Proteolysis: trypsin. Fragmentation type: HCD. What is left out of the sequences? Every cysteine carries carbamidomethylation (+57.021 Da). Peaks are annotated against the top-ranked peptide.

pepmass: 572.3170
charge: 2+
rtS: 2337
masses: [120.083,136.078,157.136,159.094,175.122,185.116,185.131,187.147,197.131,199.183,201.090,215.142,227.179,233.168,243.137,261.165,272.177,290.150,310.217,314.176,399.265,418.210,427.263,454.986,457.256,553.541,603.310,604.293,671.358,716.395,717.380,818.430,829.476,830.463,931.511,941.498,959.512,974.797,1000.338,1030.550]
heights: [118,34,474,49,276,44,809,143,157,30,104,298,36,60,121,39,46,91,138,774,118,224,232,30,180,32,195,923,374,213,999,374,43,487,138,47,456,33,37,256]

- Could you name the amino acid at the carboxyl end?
  R (arginine).

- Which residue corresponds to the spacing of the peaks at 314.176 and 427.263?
  Gap 113.087: leucine or isoleucine (L/I), residue mass 113.084.

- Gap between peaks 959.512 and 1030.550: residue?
  The gap amounts to 71.038; the matching residue is alanine (A) at residue mass 71.037.

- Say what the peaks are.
  157.136 a_2+
159.094 Imm-W
175.122 y_1+
185.131 b_2+
199.183 int. II-CO
201.090 int. AE
215.142 int. EI-CO
227.179 int. II
243.137 int. EI
290.150 y_2+
314.176 b_3+
399.265 a_4+
418.210 y_3+
427.263 b_4+
604.293 y_4+
717.380 y_5+
830.463 y_6+
941.498 y_7-H2O+
959.512 y_7+
1030.550 y_8+

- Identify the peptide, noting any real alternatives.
  LAEIIWQN[+0.9840]R 98%